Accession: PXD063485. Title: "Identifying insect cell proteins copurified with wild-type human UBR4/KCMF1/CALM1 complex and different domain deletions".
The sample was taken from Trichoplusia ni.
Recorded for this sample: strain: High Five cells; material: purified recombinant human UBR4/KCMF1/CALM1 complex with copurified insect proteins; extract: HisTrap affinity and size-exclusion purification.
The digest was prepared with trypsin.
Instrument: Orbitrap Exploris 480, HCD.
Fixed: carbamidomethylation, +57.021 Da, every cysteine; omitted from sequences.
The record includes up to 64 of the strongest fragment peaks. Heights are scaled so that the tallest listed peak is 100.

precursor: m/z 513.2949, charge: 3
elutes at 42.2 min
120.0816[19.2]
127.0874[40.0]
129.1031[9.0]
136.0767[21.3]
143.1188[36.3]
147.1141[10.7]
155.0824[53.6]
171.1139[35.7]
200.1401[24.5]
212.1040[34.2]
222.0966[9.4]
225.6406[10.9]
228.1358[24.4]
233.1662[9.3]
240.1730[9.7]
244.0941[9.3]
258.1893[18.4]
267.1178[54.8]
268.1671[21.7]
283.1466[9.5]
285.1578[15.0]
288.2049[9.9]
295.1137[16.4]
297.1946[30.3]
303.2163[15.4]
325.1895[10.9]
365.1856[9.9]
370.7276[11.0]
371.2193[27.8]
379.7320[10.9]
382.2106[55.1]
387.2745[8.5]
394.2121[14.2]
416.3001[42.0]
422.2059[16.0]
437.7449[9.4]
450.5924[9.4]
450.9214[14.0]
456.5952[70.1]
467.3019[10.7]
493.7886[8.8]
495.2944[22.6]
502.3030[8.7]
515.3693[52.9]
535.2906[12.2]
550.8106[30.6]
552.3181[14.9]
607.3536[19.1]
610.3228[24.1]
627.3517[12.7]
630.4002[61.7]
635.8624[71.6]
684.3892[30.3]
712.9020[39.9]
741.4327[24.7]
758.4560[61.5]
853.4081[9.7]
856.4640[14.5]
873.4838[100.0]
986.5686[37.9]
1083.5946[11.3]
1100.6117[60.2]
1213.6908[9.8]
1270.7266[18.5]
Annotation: y(1) = 147.1141, y(2) = 303.2163, y(3) = 416.3001, y(4) = 515.3693, y(4)++ = 258.1893, y(5) = 630.4002, y(6) = 758.4560, y(6)++ = 379.7320, y(7) = 873.4838, y(8) = 986.5686, y(8)++ = 493.7886, y(9) = 1100.6117, y(9)++ = 550.8106, y(10) = 1213.6908, y(10)++ = 607.3536, y(11) = 1270.7266, y(11)++ = 635.8624, y(12)++ = 684.3892, y(12)+++ = 456.5952, y(13)++ = 712.9020, b(2) = 171.1139, b(3) = 268.1671, b(4) = 325.1895, b(6) = 552.3181, y(1)-H2O = 129.1031, y(3)-NH3++ = 200.1401, y(6)-NH3 = 741.4327, y(6)-H2O++ = 370.7276, y(6)-NH3++ = 371.2193, y(7)-NH3 = 856.4640, y(9)-NH3 = 1083.5946, y(11)-NH3++ = 627.3517, b(6)-NH3 = 535.2906, a(2) = 143.1188, a(3) = 240.1730, a(4) = 297.1946, GP-CO internal = 127.0874, GP internal = 155.0824, GPG internal = 212.1040, LN internal = 228.1358, DQ internal = 244.0941, GLN internal = 285.1578, PGLN internal = 382.2106, PGLNI internal = 495.2944, PGLNID internal = 610.3228
Rank 1: LGPGLNIDQDVIRK
Reliability: 99%
Mods: none; Molecular formula: C67H116N20O21; Mass error: +0.3 ppm; Cleavages seen: 13 of 13; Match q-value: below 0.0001; Organism: Trichoplusia ni; Residues whose order the peaks leave open: none